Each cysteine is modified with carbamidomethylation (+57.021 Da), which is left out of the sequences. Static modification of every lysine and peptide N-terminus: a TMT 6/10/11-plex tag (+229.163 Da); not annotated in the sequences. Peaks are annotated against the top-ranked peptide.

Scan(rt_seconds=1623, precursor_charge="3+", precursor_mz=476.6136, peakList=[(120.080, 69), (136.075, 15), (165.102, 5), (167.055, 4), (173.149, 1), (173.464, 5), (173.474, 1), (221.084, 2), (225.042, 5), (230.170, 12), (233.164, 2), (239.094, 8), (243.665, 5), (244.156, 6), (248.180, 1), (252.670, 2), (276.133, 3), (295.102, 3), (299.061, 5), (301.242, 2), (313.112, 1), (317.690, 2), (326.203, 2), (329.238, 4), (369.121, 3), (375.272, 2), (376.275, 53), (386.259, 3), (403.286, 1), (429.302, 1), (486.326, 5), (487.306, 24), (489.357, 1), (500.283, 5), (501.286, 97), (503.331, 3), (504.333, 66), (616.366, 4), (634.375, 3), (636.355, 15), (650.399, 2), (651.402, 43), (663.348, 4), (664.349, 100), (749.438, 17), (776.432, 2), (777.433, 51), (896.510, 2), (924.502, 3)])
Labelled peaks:
- y1, 376.275
- y2, 504.333
- y2++, 252.670
- y3, 651.402
- y3++, 326.203
- b1, 329.238
- b2, 386.259
- b3, 501.286
- b4, 664.349
- b5, 777.433
- b6, 924.502
- y2-H2O, 486.326
- y2-NH3, 487.306
- y2-NH3++, 244.156
- y3-NH3, 634.375
- y3-NH3++, 317.690
- a1, 301.242
- a4, 636.355
- a5, 749.438
- a6, 896.510
- internal FQ, 276.133
- Imm-F, 120.080
- Imm-Y, 136.075
- whole tag, 230.170
First choice: VGDYLFQK (confidence 99%)
Molecular formula: C62[13C]8H108N12[15N]2O17
Theoretical neutral mass: 1426.8226 Da
Precursor mass error: -2.5 ppm
Share of listed intensity explained: 89%
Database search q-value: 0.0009
Organism: Chaetomium thermophilum
Stretches of unproven order: none

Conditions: Organism of origin: Thermochaetoides thermophila. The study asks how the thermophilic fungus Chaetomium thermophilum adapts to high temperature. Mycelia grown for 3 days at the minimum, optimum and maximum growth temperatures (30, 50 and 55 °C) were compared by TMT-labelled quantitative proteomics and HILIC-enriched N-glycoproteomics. The sample: strain: CGMCC 3.17990; material: mycelium; medium: CCM medium; time: 3 days growth; temperature: 30, 50 and 55 °C mixed in one TMT set; fraction: 9. Protease for the digest: trypsin. Precursors were fragmented using HCD; instrument: Q Exactive Plus.